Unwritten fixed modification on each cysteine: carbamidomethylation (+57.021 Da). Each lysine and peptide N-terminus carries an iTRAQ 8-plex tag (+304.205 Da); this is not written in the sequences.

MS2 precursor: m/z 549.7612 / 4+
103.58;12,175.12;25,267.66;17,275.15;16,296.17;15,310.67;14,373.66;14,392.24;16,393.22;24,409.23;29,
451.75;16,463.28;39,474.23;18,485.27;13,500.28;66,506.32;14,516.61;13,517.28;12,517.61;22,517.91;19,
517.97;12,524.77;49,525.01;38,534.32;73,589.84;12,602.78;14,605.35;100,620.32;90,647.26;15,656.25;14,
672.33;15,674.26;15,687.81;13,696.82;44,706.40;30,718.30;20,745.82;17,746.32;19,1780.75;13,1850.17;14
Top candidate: SAAATPTDDSGTVAAS(ph)PHR 99%
Mods: phosphorylation on S16
Elemental formula: C80[13C]7H143N27[15N]O36P
Monoisotopic mass: 2195.0163 Da
Error: -0.3 ppm
Matched intensity: 54%
Backbone bonds with an ion: 9 of 18
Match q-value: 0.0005
Protein match: Uncharacterized protein (PHATRDRAFT_36180, B7G0L7)
Residues: 11-29
Organism: Phaeodactylum tricornutum
Residues whose order the peaks leave open: P6-V13, A15-S16, P17-H18
Fragment annotation: y1 at 175.12 | y5-98^2 at 275.15 | y6-98^2 at 310.67 | b1 at 392.24 | y3 at 409.23 | b2 at 463.28 | a3 at 506.32 | b3 at 534.32 | b4 at 605.35 | y6-98 at 620.32 | y5 at 647.26 | y14-98^2 at 696.82 | b5 at 706.40 | y6 at 718.30 | y14^2 at 745.82 | y14^2 iso1 at 746.32

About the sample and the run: The sample was prepared from Phaeodactylum tricornutum. Conditions of this sample: material: cells. The proteins were cleaved with trypsin. The instrument was LTQ Orbitrap Velos.